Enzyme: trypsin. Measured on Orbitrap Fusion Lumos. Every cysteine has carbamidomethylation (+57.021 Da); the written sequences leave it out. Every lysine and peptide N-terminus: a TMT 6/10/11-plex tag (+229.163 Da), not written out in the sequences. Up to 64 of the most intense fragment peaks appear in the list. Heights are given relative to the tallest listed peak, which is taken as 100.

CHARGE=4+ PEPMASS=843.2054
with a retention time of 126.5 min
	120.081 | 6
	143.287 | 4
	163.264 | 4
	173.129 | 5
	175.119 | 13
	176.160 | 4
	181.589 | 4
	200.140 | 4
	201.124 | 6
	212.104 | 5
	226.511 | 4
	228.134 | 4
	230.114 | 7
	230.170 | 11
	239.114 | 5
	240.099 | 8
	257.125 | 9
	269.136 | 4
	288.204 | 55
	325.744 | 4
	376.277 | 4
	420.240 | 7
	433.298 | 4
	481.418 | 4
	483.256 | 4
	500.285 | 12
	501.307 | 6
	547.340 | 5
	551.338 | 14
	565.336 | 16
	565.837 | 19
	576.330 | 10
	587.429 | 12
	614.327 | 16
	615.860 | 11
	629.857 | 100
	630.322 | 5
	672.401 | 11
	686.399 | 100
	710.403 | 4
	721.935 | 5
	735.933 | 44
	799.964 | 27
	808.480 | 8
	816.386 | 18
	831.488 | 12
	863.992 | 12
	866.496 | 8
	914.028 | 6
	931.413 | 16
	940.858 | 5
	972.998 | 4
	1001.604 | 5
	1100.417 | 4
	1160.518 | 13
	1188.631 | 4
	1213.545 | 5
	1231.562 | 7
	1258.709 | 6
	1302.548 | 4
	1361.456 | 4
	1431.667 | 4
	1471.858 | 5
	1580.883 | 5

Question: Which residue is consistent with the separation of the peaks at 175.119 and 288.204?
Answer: gap=113.085; residue=leucine or isoleucine (L/I); residue mass=113.084

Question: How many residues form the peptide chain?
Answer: 26 residues.

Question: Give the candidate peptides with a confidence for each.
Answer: KPSETQELVQQVLSLATQDSDNPDLR (99%)

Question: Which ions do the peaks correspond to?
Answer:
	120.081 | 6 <none>
	143.287 | 4 <none>
	163.264 | 4 <none>
	173.129 | 5 <int. LS-28>
	175.119 | 13 <y1>
	176.160 | 4 <none>
	181.589 | 4 <none>
	200.140 | 4 <int. VQ-28>
	201.124 | 6 <int. LS>
	212.104 | 5 <int. NP>
	226.511 | 4 <none>
	228.134 | 4 <int. VQ>
	230.114 | 7 <int. TQ>
	230.170 | 11 <whole tag>
	239.114 | 5 <none>
	240.099 | 8 <none>
	257.125 | 9 <int. QQ>
	269.136 | 4 <none>
	288.204 | 55 <y2>
	325.744 | 4 <none>
	376.277 | 4 <none>
	420.240 | 7 <none>
	433.298 | 4 <none>
	481.418 | 4 <none>
	483.256 | 4 <y4-17>
	500.285 | 12 <y4>
	501.307 | 6 <b5(2+)>
	547.340 | 5 <none>
	551.338 | 14 <none>
	565.336 | 16 <b6(2+)>
	565.837 | 19 <b6(2+) M+1>
	576.330 | 10 <none>
	587.429 | 12 <b1>
	614.327 | 16 <y5>
	615.860 | 11 <none>
	629.857 | 100 <b7(2+)>
	630.322 | 5 <none>
	672.401 | 11 <none>
	686.399 | 100 <b8(2+)>
	710.403 | 4 <none>
	721.935 | 5 <none>
	735.933 | 44 <b9(2+)>
	799.964 | 27 <b10(2+)>
	808.480 | 8 <none>
	816.386 | 18 <y7>
	831.488 | 12 <none>
	863.992 | 12 <b11(2+)>
	866.496 | 8 <none>
	914.028 | 6 <none>
	931.413 | 16 <y8>
	940.858 | 5 <none>
	972.998 | 4 <none>
	1001.604 | 5 <b5>
	1100.417 | 4 <none>
	1160.518 | 13 <y10>
	1188.631 | 4 <none>
	1213.545 | 5 <y11-18>
	1231.562 | 7 <y11>
	1258.709 | 6 <b7>
	1302.548 | 4 <none>
	1361.456 | 4 <none>
	1431.667 | 4 <y13>
	1471.858 | 5 <none>
	1580.883 | 5 <none>
Probably mixed in: DM(ox)IILPEMVGSMVGVYNGK, charge 3, m/z 843.12; its peaks: 376.277 -> y1, 433.298 -> y2, 547.340 -> y3, 710.403 -> y4, 831.488 -> b5, 866.496 -> y6, 1188.631 -> b8